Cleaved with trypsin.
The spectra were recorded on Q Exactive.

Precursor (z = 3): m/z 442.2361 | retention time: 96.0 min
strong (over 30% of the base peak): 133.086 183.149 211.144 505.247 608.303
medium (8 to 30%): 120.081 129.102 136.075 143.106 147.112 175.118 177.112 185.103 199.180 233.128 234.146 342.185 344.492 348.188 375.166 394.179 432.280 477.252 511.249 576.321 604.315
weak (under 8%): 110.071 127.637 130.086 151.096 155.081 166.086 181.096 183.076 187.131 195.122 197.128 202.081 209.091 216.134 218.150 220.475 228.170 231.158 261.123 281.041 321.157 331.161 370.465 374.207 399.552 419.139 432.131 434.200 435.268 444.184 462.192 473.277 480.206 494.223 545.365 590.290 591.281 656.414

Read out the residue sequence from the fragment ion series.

The precursor has m/z 442.2361 and charge 3+, which gives a neutral mass of 1323.686 Da.

From the C-terminus, the y series, with water plus one proton (19.018) as its origin:
y1 147.112: +128.094 = K
y2 234.146: +87.034 = S
y3 348.188: +114.042 = N
y4 511.249: +163.061 = Y
y5 608.303: +97.054 = P
Mass difference, last y ion to MH+: 716.39 = an unassigned stretch

b series read N-terminus first; origin at a proton (1.007):
b2 211.144: +210.137 = possibly L/I + P (order not shown)
b3 342.185: +131.041 = M
b4 505.247: +163.062 = Y
b5 604.315: +99.068 = V

Between the cleavages of b 604.315 and y 608.303, by the precursor mass: 113.08 = L/I

From these steps alone: <210.137>MYVLPYNSK. Each L may be isoleucine.

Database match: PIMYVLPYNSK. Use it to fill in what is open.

210.137 = PI (calculated 210.137)
Total: 1323.690 Da calculated, 1323.686 Da from the precursor.

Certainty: near certain
Identified fragments: y1-H2O+ at 129.102, y1-NH3+ at 130.086, imm(Y) at 136.075, y1+ at 147.112, y3-NH3++ at 166.086, a2+ at 183.149, internal NS at 202.081, b2+ at 211.144, y2-H2O+ at 216.134, internal PY-CO at 233.128, y2+ at 234.146, internal PY at 261.123, y3-NH3+ at 331.161, b3+ at 342.185, y3+ at 348.188, internal LPY at 374.207, internal PYN at 375.166, internal MYV at 394.179, internal YVLP at 473.277, a4+ at 477.252, y4-NH3+ at 494.223, b4+ at 505.247, y4+ at 511.249, a5+ at 576.321, y5-H2O+ at 590.290, y5-NH3+ at 591.281, b5+ at 604.315, y5+ at 608.303